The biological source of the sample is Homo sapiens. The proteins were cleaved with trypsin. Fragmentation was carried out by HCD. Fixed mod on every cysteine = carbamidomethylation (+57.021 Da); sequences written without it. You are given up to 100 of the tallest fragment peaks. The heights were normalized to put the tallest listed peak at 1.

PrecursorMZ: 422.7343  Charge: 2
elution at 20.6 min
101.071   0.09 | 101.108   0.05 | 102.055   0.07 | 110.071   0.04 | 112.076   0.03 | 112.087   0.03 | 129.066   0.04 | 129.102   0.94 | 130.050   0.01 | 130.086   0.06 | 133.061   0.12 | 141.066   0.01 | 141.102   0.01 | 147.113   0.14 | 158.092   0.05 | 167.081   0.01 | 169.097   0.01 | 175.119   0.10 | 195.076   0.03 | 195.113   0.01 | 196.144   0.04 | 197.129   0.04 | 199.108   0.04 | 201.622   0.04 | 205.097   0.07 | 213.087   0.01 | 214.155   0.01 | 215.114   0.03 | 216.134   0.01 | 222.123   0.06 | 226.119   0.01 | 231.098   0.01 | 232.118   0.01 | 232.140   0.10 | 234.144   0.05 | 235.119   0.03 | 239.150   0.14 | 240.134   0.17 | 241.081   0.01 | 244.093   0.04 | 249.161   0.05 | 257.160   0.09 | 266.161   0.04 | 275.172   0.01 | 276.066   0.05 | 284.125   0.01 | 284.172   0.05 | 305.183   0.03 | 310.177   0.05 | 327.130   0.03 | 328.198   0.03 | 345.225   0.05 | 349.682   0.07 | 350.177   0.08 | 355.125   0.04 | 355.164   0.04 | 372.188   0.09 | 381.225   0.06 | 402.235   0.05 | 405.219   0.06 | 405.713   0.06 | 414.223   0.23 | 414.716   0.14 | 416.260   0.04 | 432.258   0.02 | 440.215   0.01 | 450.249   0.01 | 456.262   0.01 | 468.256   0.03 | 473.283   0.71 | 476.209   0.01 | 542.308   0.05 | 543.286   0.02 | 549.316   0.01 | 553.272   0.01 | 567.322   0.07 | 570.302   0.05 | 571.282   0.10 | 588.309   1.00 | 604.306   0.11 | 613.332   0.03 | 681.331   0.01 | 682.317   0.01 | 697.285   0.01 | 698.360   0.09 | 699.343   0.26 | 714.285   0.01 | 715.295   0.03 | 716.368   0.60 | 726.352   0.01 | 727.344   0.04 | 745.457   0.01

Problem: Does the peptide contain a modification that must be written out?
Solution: Yes, as follows: deamidation on N3.

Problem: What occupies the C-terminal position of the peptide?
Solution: Arginine, written R.

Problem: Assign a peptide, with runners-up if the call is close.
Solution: KQN(deam)GAIGR (prob. 0.99)

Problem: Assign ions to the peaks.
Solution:
588.309: y(6)
473.283: y(5)
716.368: y(7)
699.343: y(7)-NH3
414.223: prec-NH3(2+)
240.134: b(2)-NH3
239.150: b(2)-H2O
571.282: y(6)-NH3
232.140: y(2)
175.119: y(1)
101.071: Q immonium
372.188: b(3)
257.160: b(2)
350.177: y(7)-NH3(2+)
101.108: a(1)
345.225: y(3)
158.092: y(1)-NH3
244.093: int QN(deam)
355.164: b(3)-NH3
129.066: int GA
416.260: y(4)
112.087: R-NH3 immonium
215.114: y(2)-NH3
613.332: b(6)
328.198: y(3)-NH3

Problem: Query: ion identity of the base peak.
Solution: The ion y(6) accounts for m/z 588.309: the last 6 residues (NGAIGR), charge 1+.

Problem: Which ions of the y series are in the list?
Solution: y1, y2, y3, y4, y5, y6 and y7.